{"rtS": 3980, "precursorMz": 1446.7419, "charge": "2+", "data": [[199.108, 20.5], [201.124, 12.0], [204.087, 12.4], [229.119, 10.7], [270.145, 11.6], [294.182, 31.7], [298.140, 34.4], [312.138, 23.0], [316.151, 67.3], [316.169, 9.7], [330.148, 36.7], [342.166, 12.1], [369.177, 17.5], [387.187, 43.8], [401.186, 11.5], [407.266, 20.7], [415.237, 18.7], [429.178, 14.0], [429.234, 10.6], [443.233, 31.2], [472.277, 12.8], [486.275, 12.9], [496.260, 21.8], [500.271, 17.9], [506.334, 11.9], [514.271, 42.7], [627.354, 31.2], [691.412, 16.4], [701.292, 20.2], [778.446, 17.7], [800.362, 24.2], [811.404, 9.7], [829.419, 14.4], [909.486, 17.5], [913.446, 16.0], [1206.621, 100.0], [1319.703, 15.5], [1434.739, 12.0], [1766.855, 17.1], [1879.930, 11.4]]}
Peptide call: LSDLAPTMLALSNMDIPAEMSGQVLFK (secure, 99%)
Mods: none
Formula: C127H210N30O40S3
Monoisotopic mass: 2891.4483 Da
Precursor mass error: +7.2 ppm
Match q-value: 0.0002
Interpreted peaks: 1206.621 = y11 | 316.151 = b3 | 387.187 = int(SDLA) | 514.271 = int(PTMLA) | 330.148 = int(PTM) | 298.140 = b3-18 | 294.182 = y2 | 627.354 = int(PTMLAL) | 443.233 = int(PTML) | 312.138 = int(PTM-18) | 407.266 = y3 | 199.108 = int(PT) | 500.271 = b5 | 778.446 = y7 | 909.486 = y8 | 1766.855 = y16 | 691.412 = y6 | 1319.703 = y12 | 829.419 = b8 | 429.178 = int(PAEM) | 472.277 = a5 | 1434.739 = y13 | 201.124 = b2 | 506.334 = y4 | 270.145 = int(APT) | 401.186 = int(APTM) | 1879.930 = y17 | 229.119 = int(DL) | 429.234 = b4 | 316.169 = int(MLA) | 811.404 = b8-18

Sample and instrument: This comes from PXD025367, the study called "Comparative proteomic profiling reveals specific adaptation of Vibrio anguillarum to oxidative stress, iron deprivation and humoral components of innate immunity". The sample derives from Vibrio anguillarum. Enzyme: trypsin. Mass spectrometer: Q Exactive. Fragmentation method: HCD.